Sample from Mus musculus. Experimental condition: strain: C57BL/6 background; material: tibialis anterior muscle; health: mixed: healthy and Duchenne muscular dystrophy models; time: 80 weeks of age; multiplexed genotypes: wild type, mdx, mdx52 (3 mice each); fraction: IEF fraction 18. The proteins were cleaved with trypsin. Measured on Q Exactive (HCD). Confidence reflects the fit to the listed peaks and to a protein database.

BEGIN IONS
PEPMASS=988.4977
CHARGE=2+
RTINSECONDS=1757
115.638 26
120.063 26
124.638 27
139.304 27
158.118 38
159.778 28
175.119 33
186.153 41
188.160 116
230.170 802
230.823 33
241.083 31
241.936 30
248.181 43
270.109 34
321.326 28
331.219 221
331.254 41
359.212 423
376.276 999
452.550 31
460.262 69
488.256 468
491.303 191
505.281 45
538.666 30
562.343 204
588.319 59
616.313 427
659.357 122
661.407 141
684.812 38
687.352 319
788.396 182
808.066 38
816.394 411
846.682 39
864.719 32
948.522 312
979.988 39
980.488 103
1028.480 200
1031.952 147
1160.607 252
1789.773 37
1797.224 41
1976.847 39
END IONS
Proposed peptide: [+229.1629]-EEQAEPDGTEVADK[+229.1629] (confident, 99%)
Mods: a TMT 6/10/11-plex tag on the N-terminus and a TMT 6/10/11-plex tag on K14
Elemental formula: C77[13C]8H136N18[15N]2O33
Mass error: +1.0 ppm
Neutral mass: 1974.981 Da
Stretches of unproven order: P6-D7, G8-E10
Fragment annotation: 376.276 is y1, 230.170 is intact tag, 488.256 is b2, 616.313 is b3, 359.212 is b1, 816.394 is b5, 687.352 is b4, 948.522 is y7, 1160.607 is y9, 331.219 is a1, 562.343 is y3, 1028.480 is b7, 491.303 is y2, 788.396 is a5, 661.407 is y4, 659.357 is a4, 460.262 is a2, 588.319 is a3, 979.988 is precursor-NH3 2+, 270.109 is int. PDG